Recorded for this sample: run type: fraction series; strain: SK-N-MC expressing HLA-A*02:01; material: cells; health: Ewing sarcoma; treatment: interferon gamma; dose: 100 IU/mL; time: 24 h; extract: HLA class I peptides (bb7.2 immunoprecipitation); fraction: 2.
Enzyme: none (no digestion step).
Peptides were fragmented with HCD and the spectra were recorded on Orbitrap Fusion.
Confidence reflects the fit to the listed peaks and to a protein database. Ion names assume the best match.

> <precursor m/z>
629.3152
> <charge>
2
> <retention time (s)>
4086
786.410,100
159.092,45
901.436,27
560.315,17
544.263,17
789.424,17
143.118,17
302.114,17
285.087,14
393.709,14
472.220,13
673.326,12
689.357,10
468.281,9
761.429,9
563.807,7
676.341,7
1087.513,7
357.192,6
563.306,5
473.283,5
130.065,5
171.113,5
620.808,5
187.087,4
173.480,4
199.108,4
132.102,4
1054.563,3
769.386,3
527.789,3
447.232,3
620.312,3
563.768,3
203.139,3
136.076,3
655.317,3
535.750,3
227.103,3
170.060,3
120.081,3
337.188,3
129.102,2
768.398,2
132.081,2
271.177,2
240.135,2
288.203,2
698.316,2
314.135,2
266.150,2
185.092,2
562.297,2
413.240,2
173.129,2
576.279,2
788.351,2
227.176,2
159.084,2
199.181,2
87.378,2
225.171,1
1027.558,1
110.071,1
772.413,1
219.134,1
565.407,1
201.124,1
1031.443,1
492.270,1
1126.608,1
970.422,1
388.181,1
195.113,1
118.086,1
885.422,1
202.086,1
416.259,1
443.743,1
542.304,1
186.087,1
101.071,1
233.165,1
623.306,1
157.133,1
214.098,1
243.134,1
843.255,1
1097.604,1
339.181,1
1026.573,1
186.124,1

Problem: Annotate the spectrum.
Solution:
132.10	y1
288.20	y2
416.26	y3
473.28	y4
560.32	y5
689.36	y6
786.41	y7
393.71	y7²⁺
901.44	y8
1087.51	y9
544.26	y9²⁺
171.11	b2
357.19	b3
472.22	b4
698.32	b6
970.42	b9
563.77	b10²⁺
271.18	y2-NH3
542.30	y5-H2O
768.40	y7-H2O
769.39	y7-NH3
535.75	y9-NH3²⁺
339.18	b3-H2O
143.12	a2
620.31	p-H2O²⁺
186.09	GQ internal
199.11	PE-CO internal
227.10	PE internal
302.11	WD internal
314.14	PES internal
655.32	PESGQR internal
101.07	imm. Q
159.09	imm. W
620.81	p-H2O²⁺ isotope

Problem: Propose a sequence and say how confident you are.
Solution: GLWDPESGQRL [confident, 99%]

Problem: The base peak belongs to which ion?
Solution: The peak at m/z 786.410 is the ion y7, which here means the last 7 residues (PESGQRL), charge 1+.

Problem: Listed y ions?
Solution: y1, y2, y3, y4, y5, y6, y7, y8 and y9.

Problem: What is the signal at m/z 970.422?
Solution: Peak at m/z 970.422, assigned b9: the first 9 residues (GLWDPESGQ), charge 1+.

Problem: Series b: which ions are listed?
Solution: b2, b3, b4, b6, b9 and b10.